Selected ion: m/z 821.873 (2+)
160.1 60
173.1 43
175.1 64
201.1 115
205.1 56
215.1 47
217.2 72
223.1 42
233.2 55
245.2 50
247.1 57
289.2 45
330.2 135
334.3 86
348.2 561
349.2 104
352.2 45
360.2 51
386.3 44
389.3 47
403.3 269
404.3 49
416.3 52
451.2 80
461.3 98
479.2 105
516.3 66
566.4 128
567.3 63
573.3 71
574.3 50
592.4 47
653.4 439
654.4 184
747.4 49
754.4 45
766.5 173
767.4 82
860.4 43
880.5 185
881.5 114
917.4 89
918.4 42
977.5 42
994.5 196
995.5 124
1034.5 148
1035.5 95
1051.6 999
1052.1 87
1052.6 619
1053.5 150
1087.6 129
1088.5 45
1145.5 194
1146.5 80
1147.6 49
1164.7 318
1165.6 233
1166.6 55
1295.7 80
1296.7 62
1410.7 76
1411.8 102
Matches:
  MTDMLGNNISYNNR (99%)
Calculated mass: 1641.7239 Da
Bonds covered: 12 of 13
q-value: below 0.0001
Organism: Nitrosopumilus maritimus
Precursor neutral mass: 1641.731 Da
Order not fixed by the main ion series: M1-T2
What each peak is:
175.1,y(1)
205.1,a(2)
215.1,b(2)-H2O
233.2,b(2)
289.2,y(2)
330.2,b(3)-H2O
348.2,b(3)
386.3,y(3)-NH3
403.3,y(3)
404.3,y(3) 13C
451.2,a(4)
461.3,b(4)-H2O
479.2,b(4)
566.4,y(4)
567.3,y(4) 13C
592.4,b(5)
653.4,y(5)
654.4,y(5) 13C
766.5,y(6)
767.4,y(6) 13C
860.4,b(8)-NH3
880.5,y(7)
881.5,y(7) 13C
977.5,y(8)-NH3
994.5,y(8)
995.5,y(8) 13C
1034.5,y(9)-NH3
1035.5,y(9)-NH3 13C
1051.6,y(9)
1164.7,y(10)
1165.6,y(10) 13C
1295.7,y(11)
1296.7,y(11) 13C
1410.7,y(12)

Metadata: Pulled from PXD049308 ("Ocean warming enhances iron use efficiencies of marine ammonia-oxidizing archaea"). Species: Nitrosopumilus maritimus SCM1. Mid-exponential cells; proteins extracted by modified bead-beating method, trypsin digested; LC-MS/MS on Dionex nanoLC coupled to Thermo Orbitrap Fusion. The peptides come from proteins digested with trypsin. The spectra were recorded on Orbitrap Fusion. Fragment m/z values are accurate only to about 0.5.